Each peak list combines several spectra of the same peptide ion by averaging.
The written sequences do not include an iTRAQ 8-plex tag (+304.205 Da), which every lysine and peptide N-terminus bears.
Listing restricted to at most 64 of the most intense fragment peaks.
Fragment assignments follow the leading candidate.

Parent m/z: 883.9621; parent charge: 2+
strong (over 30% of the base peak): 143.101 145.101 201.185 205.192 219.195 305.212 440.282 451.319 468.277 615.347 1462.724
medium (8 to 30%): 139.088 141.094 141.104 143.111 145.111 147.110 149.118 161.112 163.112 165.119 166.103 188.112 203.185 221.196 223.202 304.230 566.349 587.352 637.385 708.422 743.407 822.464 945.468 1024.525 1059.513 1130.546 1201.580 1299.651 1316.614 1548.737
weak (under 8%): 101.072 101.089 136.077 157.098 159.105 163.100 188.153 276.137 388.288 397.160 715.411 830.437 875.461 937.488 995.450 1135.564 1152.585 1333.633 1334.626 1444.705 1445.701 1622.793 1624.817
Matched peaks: y1 +K at 451.319; y2 +D at 566.349; y3 +A at 637.385; y4 +A at 708.422; y5 +N at 822.464; y6 +D at 937.488; y7 +S at 1024.525; y8 +Q at 1152.585; y9 +F at 1299.651; b1 +Y at 468.277; b2 +F at 615.347; b3 +Q at 743.407; b4 +S at 830.437; b5 +D at 945.468; b6 +N at 1059.513; b7 +A at 1130.546; b8 +A at 1201.580; b9 +D at 1316.614; y8-NH3 at 1135.564; a1 at 440.282; a2 at 587.352; a3 at 715.411; prec-NH3++ at 875.461; internal FQ at 276.137; imm. Q at 101.072; imm. Y at 136.077; tag ion at 305.212
Top candidate: YFQSDNAADK (almost certain)
Modified residues: only the fixed ones
Formula: C64[13C]14H119N19[15N]2O25
Share of listed intensity explained: 45%
Protein match: Inosine-5'-monophosphate dehydrogenase (guaB, P0ADG7)
Location: 402-411
Species: Escherichia coli
Residues whose order the peaks leave open: none

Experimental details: Organism(s): Escherichia coli. Fragmented using HCD.